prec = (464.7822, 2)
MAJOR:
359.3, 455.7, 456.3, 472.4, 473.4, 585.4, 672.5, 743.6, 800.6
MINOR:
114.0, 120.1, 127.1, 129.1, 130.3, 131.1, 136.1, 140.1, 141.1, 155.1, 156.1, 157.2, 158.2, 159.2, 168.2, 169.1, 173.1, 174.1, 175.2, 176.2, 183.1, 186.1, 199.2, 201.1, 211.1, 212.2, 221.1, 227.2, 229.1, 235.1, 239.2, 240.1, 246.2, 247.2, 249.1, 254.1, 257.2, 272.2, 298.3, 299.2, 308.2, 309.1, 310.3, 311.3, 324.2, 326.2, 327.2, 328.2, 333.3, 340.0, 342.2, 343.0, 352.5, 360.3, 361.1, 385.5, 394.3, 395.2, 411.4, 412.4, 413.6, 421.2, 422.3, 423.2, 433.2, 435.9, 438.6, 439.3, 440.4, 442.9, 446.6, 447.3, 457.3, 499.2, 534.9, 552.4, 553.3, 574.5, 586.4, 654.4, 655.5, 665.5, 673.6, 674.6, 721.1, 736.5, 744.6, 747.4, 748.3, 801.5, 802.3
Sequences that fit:
  QGASILLAR: 0.99
Modifications: none
Elemental formula: C40H73N13O12
Monoisotopic mass: 927.5502 Da
Mass error: -0.3 ppm
Intensity explained: 59%
Backbone bonds with an ion: 8 of 8
Peptide ends: one end was not made by the enzyme
Order taken from the database: none
Ion assignments:
- y4, 472.4
- p-H2O^2, 455.7
- y3, 359.3
- y6, 672.5
- y5, 585.4
- y4 13C, 473.4
- y7, 743.6
- y8, 800.6
- b2-H2O, 168.2
- y1, 175.2
- b4-NH3, 327.2
- y2, 246.2
- y7 13C, 744.6
- y8 13C, 801.5
- y5 13C, 586.4
- y3 13C, 360.3
- a3 or y2-NH3, 229.1
- b2, 186.1
- b5-H2O, 439.3
- b3-NH3, 240.1
- b4-H2O, 326.2
- b6-H2O, 552.4
- b3, 257.2
- b7-H2O, 665.5
- b3-H2O, 239.2
- y1-H2O, 157.2

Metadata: Proteolysis was carried out with trypsin. MS2 spectra: HCD, acquired on Orbitrap Fusion. The fragment scans are low resolution (about ±0.5 m/z).